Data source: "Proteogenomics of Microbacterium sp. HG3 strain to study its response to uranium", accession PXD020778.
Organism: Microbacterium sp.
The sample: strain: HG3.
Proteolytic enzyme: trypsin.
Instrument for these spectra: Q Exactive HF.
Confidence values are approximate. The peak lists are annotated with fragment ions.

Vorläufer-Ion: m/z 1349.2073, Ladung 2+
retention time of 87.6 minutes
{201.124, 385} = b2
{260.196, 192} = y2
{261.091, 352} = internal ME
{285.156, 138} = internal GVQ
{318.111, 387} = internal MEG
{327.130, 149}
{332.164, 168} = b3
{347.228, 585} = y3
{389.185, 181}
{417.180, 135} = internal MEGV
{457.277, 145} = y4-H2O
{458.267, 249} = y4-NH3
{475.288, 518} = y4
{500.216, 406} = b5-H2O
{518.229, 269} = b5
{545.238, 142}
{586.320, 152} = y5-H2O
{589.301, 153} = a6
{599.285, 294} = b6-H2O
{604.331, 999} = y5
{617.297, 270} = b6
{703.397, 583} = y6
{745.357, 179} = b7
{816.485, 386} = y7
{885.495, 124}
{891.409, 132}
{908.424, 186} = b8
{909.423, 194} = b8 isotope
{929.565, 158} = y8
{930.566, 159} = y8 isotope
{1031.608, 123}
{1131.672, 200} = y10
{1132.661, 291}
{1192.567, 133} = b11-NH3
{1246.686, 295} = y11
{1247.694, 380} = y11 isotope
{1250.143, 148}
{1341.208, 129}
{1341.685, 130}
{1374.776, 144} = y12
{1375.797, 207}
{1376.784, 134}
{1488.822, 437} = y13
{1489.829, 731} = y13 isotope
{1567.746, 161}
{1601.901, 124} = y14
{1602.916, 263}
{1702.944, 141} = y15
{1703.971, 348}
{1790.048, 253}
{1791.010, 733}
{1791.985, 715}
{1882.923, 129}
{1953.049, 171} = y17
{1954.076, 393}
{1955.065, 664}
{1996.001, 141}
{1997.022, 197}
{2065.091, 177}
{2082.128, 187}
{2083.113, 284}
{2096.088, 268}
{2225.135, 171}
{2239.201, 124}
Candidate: SIMEGVQYSTINKDTTLLVEQSIK [0.98]
Mods: none
Precursor error: +2.1 ppm
Intensity explained: 59%
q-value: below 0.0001
Order taken from the database: S1-I2, E4-G5, I23-K24